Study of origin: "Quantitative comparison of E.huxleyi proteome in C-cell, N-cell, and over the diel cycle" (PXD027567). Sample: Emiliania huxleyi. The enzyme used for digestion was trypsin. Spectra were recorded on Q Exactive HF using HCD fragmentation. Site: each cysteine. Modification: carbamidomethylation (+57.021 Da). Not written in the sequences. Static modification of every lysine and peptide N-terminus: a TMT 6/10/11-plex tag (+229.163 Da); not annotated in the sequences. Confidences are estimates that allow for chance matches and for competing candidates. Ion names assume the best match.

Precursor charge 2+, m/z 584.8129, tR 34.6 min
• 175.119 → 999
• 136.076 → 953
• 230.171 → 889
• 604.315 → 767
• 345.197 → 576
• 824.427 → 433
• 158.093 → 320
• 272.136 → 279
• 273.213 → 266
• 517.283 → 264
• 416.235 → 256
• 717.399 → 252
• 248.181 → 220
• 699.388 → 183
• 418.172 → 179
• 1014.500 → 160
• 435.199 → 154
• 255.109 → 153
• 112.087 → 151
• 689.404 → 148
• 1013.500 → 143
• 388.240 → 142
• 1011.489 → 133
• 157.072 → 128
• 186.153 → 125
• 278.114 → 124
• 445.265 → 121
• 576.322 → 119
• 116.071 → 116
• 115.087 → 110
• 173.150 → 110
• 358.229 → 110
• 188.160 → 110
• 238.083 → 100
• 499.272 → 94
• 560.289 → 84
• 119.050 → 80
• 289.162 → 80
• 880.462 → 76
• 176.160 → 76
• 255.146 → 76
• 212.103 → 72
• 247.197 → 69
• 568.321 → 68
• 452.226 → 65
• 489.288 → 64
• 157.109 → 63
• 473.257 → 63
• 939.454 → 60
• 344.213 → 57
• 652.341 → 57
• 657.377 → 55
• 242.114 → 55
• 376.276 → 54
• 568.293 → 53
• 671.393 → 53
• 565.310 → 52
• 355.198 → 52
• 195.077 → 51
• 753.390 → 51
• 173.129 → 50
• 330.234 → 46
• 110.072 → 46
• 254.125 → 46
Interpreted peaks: y_1 +R (175.12); y_2 +N (289.16); y_3 +Y (452.23); y_4 +I (565.31); y_5 +S (652.34); y_6 +T (753.39); y_7 +A (824.43); b_1 +D (345.20); b_2 +A (416.24); b_3 +T (517.28); b_4 +S (604.32); b_5 +I (717.40); b_6 +Y (880.46); y_1-H2O (157.11); y_1-NH3 (158.09); y_2-NH3 (272.14); y_3-NH3 (435.20); b_3-H2O (499.27); b_5-H2O (699.39); a_2 (388.24); a_3 (489.29); a_4 (576.32); a_5 (689.40); int. YN (278.11); Imm-R-NH3 (112.09); Imm-Y (136.08); tag ion (230.17)
Candidate: DATSIYNR
Posterior probability: 99%
Chemical formula: C47[13C]4H82N13[15N]O17 | Calculated mass: 1167.6087 Da | Error: +2.2 ppm | Intensity explained: 68% | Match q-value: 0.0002 | Residues the ladder does not order: none